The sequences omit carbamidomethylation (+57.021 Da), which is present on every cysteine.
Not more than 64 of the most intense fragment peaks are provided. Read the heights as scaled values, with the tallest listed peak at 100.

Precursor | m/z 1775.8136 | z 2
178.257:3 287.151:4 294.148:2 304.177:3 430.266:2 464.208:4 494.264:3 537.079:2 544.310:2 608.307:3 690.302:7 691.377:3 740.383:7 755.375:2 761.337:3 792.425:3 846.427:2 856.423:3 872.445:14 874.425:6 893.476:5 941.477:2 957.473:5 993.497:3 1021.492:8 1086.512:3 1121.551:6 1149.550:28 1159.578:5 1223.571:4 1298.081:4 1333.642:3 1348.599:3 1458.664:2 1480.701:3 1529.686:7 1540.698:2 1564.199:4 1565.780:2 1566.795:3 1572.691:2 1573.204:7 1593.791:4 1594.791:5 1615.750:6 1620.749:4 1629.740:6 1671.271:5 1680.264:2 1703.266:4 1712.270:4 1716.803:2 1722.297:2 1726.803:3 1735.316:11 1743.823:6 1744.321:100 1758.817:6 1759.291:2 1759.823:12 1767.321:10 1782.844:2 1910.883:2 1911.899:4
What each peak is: 1149.550 (b9); 1021.492 (b8); 690.302 (b5); 1573.204 (b27²⁺ iso1); 1743.823 (precursor-CH4SO²⁺); 1121.551 (a9); 874.425 (b7); 1594.791 (b13 iso1); 1159.578 (y10-CH4SO); 893.476 (y8-CH4SO); 957.473 (y8); 1911.899 (b16 iso1); 1593.791 (b13); 464.208 (b3); 1564.199 (b27-NH3²⁺); 1223.571 (y10); 287.151 (b2-NH3); 761.337 (b6); 856.423 (y7); 304.177 (b2); 1333.642 (b11); 993.497 (a8); 494.264 (y4); 608.307 (y5); 1086.512 (y9); 792.425 (y7-CH4SO); 691.377 (y6-CH4SO); 1480.701 (b12); 1910.883 (b16); 544.310 (y5-CH4SO); 755.375 (y6); 1572.691 (b27²⁺); 846.427 (a7); 430.266 (y4-CH4SO); 294.148 (y2)
Assignment: FRCPEALFQPSFLGMESCGIHETTFNSIM(+15.99)K
Match confidence: firm
Could also be: none close
Modified residues: oxidation on M29 | Elemental formula: C156H236N40O47S4 | Monoisotopic mass: 3549.6189 Da | Matched intensity: 41% | Cleavages seen: 20 of 29 | Precursor neutral mass: 3549.613 Da

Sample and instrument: Source organism: Mus musculus. Experimental condition: strain: Min6; material: pancreatic beta cell line cells; treatment: anti-Flag pull-down; extract: Flag immunoprecipitation eluate. Digestion enzyme: trypsin. Acquisition: HCD on Orbitrap Fusion Lumos.